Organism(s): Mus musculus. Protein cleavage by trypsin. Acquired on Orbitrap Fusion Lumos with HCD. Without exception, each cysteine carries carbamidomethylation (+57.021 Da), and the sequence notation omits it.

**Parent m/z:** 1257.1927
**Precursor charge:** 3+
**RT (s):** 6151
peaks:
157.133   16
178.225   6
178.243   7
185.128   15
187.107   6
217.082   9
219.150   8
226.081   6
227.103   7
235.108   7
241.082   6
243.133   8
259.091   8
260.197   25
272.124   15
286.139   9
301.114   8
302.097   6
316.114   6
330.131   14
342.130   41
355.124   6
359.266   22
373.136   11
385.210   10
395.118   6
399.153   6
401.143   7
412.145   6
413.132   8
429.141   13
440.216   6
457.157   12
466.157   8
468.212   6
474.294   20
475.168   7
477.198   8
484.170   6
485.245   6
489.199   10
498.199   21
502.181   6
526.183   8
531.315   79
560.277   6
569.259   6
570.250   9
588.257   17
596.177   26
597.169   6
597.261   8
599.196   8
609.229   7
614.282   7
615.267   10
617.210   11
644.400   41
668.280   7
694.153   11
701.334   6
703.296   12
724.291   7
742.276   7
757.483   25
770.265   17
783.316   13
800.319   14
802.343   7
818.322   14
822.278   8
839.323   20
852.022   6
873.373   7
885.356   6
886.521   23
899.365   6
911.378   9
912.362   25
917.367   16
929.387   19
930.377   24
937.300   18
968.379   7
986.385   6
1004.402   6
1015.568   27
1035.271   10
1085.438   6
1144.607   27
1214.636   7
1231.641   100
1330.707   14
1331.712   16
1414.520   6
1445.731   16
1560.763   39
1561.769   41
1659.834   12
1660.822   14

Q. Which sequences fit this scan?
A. ALENGEADEPS[Phospho]FS[Phospho]DPEDFVDDVSEEELLGDVLK (very high, 99%)

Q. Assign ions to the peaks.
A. a2+ at 157.133, b2+ at 185.128, internal-VS at 187.107, internal-SE at 217.082, internal-EP at 227.103, internal-EE-H2O at 241.082, internal-LE at 243.133, internal-EE at 259.091, y2+ at 260.197, internal-GDV at 272.124, internal-LGD at 286.139, internal-ENG at 301.114, internal-EAD at 316.114, internal-VDD at 330.131, internal-DEP at 342.130, y3+ at 359.266, internal-GEAD at 373.136, internal-LGDV at 385.210, internal-DPED at 457.157, b5-NH3+ at 468.212, y4+ at 474.294, internal-SEEE at 475.168, internal-DFVD at 477.198, internal-PEDF at 489.199, y5+ at 531.315, b6+ at 614.282, y6+ at 644.400, internal-PS[Phospho]FS[Phospho]D at 694.153, internal-PEDFVD at 703.296, y7+ at 757.483, b8-NH3+ at 783.316, y8+ at 886.521, b9-H2O+ at 911.378, b9-NH3+ at 912.362, b9+ at 929.387, y9+ at 1015.568, y10+ at 1144.607, y11+ at 1231.641, y12+ at 1330.707, y12+ isotope at 1331.712, y13+ at 1445.731, y14+ at 1560.763, y14+ isotope at 1561.769, y15+ at 1659.834

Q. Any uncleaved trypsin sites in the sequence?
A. It has none.

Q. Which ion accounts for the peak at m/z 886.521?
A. Peak at m/z 886.521, assigned y8+: the last 8 residues (ELLGDVLK), charge 1+.